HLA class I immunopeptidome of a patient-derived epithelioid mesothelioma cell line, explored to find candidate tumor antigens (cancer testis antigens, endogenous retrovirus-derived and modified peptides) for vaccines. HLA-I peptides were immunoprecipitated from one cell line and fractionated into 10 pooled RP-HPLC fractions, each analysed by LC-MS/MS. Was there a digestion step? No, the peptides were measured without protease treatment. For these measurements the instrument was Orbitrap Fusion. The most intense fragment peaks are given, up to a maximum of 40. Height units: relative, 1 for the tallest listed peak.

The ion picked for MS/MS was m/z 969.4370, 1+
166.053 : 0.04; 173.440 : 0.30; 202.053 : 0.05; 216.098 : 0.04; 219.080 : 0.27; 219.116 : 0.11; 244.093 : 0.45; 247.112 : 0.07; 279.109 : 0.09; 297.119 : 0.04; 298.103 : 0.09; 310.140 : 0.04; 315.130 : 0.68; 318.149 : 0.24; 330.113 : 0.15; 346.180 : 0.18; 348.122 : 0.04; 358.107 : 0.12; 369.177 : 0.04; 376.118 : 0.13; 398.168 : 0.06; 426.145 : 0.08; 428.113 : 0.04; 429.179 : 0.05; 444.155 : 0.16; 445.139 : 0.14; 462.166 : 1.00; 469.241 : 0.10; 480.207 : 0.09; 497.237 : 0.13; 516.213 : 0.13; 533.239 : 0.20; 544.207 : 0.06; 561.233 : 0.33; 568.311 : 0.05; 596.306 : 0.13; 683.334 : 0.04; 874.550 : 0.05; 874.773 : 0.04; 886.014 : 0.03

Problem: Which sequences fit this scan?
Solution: NEAM[+15.9949]VVSGF
Confidence: confident

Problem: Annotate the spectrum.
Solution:
- y3 +SGF, 310.140
- b2 +NE, 244.093
- b3 +A, 315.130
- b4 +M[+15.9949], 462.166
- b5 +V, 561.233
- b4-CH4SO, 398.168
- b4-H2O, 444.155
- b4-NH3, 445.139
- b5-CH4SO, 497.237
- b5-NH3, 544.207
- b6-CH4SO, 596.306
- b7-CH4SO, 683.334
- a2, 216.098
- a5, 533.239
- internal-AM[+15.9949], 219.080
- internal-M[+15.9949]V-CO, 219.116
- internal-M[+15.9949]V, 247.112
- internal-AM[+15.9949]V, 318.149
- internal-EAM[+15.9949]-H2O, 330.113
- internal-M[+15.9949]VV, 346.180
- internal-EAM[+15.9949], 348.122

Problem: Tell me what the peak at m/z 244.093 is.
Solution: That peak, m/z 244.093, is b2: the first 2 residues (NE), charge 1+.

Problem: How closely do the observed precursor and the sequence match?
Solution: The calculated m/z comes out at 969.4346, for an error of +2.5 ppm.

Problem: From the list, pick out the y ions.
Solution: y3.

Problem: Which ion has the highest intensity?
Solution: mz=462.166; ion=b4; description=the first 4 residues (NEAM), charge 1+